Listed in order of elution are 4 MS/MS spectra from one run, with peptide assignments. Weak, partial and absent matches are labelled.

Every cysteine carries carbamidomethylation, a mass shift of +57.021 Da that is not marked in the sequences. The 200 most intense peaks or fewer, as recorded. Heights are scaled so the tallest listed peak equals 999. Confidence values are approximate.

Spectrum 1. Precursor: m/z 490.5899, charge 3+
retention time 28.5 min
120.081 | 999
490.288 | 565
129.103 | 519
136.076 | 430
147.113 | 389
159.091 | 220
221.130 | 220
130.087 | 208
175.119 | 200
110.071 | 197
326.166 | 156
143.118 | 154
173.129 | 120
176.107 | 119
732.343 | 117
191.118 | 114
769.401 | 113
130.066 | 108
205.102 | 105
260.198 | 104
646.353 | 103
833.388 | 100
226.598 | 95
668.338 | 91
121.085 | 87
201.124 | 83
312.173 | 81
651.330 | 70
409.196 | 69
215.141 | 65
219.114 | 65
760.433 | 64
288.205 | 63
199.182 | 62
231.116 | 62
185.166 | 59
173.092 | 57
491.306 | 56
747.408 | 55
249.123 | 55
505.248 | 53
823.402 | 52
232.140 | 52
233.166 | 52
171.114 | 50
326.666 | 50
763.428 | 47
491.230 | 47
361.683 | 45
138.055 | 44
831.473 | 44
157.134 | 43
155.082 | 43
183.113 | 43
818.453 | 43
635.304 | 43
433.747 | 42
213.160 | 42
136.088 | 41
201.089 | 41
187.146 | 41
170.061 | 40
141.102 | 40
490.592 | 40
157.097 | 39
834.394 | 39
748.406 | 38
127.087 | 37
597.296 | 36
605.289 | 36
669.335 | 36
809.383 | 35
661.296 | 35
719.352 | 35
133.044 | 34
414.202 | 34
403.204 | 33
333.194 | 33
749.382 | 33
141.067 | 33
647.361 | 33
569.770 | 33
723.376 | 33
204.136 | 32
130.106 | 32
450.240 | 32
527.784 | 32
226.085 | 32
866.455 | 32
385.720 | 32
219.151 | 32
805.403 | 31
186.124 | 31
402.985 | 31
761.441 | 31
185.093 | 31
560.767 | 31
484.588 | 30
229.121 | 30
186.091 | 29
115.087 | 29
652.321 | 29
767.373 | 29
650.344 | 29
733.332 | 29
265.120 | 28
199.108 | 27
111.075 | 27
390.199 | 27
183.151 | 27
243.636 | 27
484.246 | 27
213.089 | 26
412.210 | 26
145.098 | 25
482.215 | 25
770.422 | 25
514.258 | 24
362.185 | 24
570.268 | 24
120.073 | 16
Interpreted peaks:
- immonium H, 110.071
- immonium H 13C, 111.075
- y1-H2O, 129.103
- y1-NH3, 130.087
- y1-H2O 13C, 130.106
- y1, 147.113
- immonium W, 159.091
- b3++, 205.102
- y2, 260.198
- b5++, 326.166
- b5++ 13C, 326.666
- b6++, 361.683
- b6++ 13C, 362.185
- b7-H2O++, 403.204
- b3, 409.196
- b7++, 412.210
- precursor-NH3+++, 484.588
- b8++, 505.248
- b9-H2O++, 560.767
- b9++, 569.770
- b9++ 13C, 570.268
- b10++, 605.289
- y5, 646.353
- y5 13C, 647.361
- b5, 651.330
- y6, 747.408
- y6 13C, 748.406
- b7-H2O, 805.403
- y7, 818.453
- b7, 823.402
Assignment: HRDIEATWEALK isolated at M+1 (prob. 0.99)
Share of listed intensity explained: 30% | Residues the ladder does not order: H1-D3, I4-E5

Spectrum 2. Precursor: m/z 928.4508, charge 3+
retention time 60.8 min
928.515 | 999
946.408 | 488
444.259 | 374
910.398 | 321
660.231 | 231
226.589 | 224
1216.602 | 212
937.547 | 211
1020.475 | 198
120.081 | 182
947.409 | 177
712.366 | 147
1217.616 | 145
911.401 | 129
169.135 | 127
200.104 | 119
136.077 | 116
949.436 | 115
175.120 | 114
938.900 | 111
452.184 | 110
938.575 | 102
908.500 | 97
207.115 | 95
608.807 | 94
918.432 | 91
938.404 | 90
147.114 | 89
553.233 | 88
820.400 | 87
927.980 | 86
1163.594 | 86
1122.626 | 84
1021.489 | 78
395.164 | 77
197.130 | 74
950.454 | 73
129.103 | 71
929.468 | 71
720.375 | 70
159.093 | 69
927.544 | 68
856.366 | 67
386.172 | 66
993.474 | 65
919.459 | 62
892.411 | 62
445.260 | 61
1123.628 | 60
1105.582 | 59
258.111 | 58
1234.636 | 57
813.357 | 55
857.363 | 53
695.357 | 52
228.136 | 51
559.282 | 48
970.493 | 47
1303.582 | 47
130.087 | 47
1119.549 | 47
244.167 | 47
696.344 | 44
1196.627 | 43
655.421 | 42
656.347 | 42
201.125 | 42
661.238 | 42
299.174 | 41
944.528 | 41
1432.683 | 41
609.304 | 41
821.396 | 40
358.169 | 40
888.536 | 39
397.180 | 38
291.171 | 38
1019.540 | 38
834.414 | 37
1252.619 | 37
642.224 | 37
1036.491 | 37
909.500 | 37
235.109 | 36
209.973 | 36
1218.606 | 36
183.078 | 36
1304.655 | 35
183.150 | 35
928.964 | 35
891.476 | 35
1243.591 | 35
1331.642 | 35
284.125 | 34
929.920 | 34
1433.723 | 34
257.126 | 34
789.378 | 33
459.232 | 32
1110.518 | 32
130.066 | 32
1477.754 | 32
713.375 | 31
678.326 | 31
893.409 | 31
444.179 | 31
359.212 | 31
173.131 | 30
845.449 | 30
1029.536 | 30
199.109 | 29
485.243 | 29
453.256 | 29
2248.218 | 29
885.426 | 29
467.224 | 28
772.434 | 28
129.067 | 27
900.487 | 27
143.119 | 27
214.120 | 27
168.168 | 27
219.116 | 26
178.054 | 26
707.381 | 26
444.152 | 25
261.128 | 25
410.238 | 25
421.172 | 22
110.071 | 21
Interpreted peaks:
- immonium F, 120.081
- b2, 129.067
- y1, 175.120
- y4-NH3++, 214.120
- b3, 257.126
- int. PEG, 284.125
- b4, 386.172
- y4, 444.259
- y4 13C, 445.260
- b5-H2O, 467.224
- b5, 485.243
- y5, 559.282
- y11++, 608.807
- y11++ 13C, 609.304
- int. PEGCTD, 660.231
- int. PEGCTD 13C, 661.238
- b7, 712.366
- b7 13C, 713.375
- y7, 820.400
- y7 13C, 821.396
- b9-NH3, 891.476
- b9, 908.500
- b9 13C, 909.500
- y17++, 938.404
- y17++ 13C, 938.900
- y8, 949.436
- y9, 1020.475
- y19++, 1036.491
- y10, 1119.549
- y11, 1216.602
- y11 13C, 1217.616
- y12, 1331.642
- y13, 1432.683
Assignment: GAQQ[+0.9840]VNLPVPEGCTDPVAENFDPTAR (prob. 0.45); GAQ[+0.9840]QVNLPVPEGCTDPVAENFDPTAR (prob. 0.45)
Protein: Ribulose bisphosphate carboxylase/oxygenase activase, chloroplastic (RCA, P10896)

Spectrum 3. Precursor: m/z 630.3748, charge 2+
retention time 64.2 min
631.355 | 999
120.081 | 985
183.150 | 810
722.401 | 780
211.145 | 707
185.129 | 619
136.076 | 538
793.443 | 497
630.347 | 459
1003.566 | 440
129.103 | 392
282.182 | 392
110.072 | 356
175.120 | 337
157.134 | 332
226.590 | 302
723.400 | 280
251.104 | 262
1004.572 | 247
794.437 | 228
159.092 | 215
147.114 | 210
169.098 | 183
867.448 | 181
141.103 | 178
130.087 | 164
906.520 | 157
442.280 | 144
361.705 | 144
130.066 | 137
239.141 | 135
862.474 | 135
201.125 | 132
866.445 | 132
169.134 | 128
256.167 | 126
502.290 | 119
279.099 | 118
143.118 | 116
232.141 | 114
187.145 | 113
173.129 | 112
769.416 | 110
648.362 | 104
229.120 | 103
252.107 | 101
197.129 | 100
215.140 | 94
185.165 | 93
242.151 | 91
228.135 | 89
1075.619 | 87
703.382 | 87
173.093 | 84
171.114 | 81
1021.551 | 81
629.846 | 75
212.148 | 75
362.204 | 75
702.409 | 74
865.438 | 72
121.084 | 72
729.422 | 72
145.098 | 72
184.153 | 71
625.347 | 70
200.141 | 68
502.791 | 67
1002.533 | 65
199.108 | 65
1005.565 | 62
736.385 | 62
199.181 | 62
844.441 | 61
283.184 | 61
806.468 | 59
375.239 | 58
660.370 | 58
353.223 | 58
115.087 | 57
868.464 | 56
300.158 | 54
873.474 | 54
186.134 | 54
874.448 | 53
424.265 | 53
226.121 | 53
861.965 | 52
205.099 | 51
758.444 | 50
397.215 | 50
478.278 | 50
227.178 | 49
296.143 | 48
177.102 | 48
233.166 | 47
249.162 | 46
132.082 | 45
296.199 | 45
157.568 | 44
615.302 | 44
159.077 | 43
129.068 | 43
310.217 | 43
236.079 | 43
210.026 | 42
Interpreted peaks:
- immonium F, 120.081
- immonium F 13C, 121.084
- a2, 157.134
- y1, 175.120
- b2, 185.129
- b2 13C, 186.134
- y2, 232.141
- b3, 256.167
- int. API, 282.182
- int. API 13C, 283.184
- b4, 353.223
- y6++, 361.705
- y6++ 13C, 362.204
- y4, 478.278
- y9++, 502.290
- y9++ 13C, 502.791
- y5, 625.347
- y6, 722.401
- y6 13C, 723.400
- y7, 793.443
- y8, 906.520
- y9, 1003.566
- y9 13C, 1004.572
Assignment: LAAPIAPFFVGR isolated at M+1 (prob. 0.99)
Share of listed intensity explained: 35% | Residues the ladder does not order: L1-A2, F9-V10

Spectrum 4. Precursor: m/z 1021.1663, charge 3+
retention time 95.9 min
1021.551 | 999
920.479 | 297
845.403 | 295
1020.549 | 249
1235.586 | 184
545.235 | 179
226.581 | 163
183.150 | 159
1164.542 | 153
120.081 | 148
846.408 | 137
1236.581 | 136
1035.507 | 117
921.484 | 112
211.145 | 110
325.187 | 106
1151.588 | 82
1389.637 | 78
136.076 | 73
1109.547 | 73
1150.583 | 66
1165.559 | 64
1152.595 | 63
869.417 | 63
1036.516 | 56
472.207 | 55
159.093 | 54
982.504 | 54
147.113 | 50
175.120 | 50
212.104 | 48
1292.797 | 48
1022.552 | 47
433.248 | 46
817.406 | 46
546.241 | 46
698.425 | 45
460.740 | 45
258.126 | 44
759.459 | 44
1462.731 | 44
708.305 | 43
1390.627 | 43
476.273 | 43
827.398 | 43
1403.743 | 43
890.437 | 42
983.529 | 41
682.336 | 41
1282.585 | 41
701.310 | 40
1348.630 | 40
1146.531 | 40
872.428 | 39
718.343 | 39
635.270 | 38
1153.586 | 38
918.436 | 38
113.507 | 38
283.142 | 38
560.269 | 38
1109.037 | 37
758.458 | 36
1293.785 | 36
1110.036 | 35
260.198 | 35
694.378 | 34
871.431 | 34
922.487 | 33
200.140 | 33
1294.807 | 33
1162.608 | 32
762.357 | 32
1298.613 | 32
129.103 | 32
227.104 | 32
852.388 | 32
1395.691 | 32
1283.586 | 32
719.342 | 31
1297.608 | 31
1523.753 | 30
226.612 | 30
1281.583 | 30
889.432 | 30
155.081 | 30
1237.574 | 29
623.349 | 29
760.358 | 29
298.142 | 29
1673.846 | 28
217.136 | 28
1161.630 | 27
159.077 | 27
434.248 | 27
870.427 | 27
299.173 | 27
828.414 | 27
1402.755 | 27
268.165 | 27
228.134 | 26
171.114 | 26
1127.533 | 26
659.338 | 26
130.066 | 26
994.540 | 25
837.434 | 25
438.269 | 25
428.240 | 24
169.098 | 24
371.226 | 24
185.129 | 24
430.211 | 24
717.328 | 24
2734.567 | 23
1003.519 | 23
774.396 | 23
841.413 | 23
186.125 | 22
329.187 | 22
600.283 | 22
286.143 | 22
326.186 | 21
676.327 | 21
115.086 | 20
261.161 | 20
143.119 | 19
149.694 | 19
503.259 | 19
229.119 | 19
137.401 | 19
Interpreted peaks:
- immonium F, 120.081
- y1-H2O, 129.103
- immonium Y, 136.076
- y1, 147.113
- a2, 159.077
- int. PGG, 212.104
- y2, 260.198
- int. PGGA, 283.142
- int. GLD, 286.143
- int. PEA, 298.142
- int. NLA, 299.173
- int. PLN, 325.187
- y3-H2O, 371.226
- int. PGGAF, 430.211
- int. PLNL, 438.269
- y8++, 460.740
- b5, 472.207
- y4, 476.273
- int. PGGAFD, 545.235
- int. PGGAFD 13C, 546.241
- y5, 623.349
- b7, 682.336
- y6, 694.378
- a8, 817.406
- b8-H2O, 827.398
- y15-NH3++, 828.414
- b8, 845.403
- b8 13C, 846.408
- y8, 920.479
- y8 13C, 921.484
- y8 13C2, 922.487
- y9, 1035.507
- y9 13C, 1036.516
- y21++, 1109.037
- b12-H2O, 1109.547
- b12, 1127.533
- y10-H2O, 1146.531
- y10, 1164.542
- y11, 1235.586
- y11 13C, 1236.581
- y11 13C2, 1237.574
- b14, 1389.637
- y13, 1462.731
Assignment: GEGLDPLYPGGAFDPLNLAEDPEAFSELK (prob. 0.99)
Share of listed intensity explained: 41% | Specificity: one end was not made by the enzyme | Residues the ladder does not order: G1-D5, P6-L7, P9-A12, F13-D14, P15-L16, N17-L18, P22-E23, S26-E27

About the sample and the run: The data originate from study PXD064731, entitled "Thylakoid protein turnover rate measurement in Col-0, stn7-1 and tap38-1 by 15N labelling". Material from Arabidopsis thaliana was analysed. Thylakoid proteins reduced (TCEP), alkylated (iodoacetamide), trypsin in-solution digest, C18 desalting; nano-LC (Ultimate 3000, PepMap C18) on Orbitrap Exploris 240 with a long acetonitrile gradient; 15N metabolic labelling for turnover. Recorded for this sample: strain: Col-0; genotype: wild type; treatment: 15N metabolic labelling. The digestion used trypsin. Acquisition details: instrument Orbitrap Exploris 240, fragmentation HCD.